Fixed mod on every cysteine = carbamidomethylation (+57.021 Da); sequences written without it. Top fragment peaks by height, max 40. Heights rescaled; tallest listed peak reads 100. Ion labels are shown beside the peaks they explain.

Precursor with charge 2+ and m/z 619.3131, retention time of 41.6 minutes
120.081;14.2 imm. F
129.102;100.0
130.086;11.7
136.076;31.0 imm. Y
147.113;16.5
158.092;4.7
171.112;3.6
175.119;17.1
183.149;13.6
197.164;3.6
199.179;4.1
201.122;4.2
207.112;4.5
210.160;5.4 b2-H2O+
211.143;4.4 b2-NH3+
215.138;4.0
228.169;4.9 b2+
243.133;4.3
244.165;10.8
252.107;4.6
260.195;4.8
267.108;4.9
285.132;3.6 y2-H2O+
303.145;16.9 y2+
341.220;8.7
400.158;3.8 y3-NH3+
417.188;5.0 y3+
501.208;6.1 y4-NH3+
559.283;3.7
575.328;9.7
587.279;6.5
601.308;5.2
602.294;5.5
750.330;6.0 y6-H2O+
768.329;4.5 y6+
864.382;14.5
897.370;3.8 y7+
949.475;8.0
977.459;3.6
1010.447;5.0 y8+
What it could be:
1. KVIESYTNHF - 99%
Chemical formula: C57H84N14O17
Theoretical neutral mass: 1236.6139 Da
Precursor mass error: -1.8 ppm
Share of listed intensity explained: 29%
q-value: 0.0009
Observed mass: 1236.612 Da
Termini: one end was not made by the enzyme
Stretches of unproven order: K1-V2, S5-T7, H9-F10

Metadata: The sample analysed here came from Treponema denticola ATCC 35405. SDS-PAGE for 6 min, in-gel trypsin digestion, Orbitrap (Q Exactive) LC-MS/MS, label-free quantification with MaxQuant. The sample: strain: ATCC 35405. The sample was digested using trypsin. Tandem mass spectra were obtained on Q Exactive.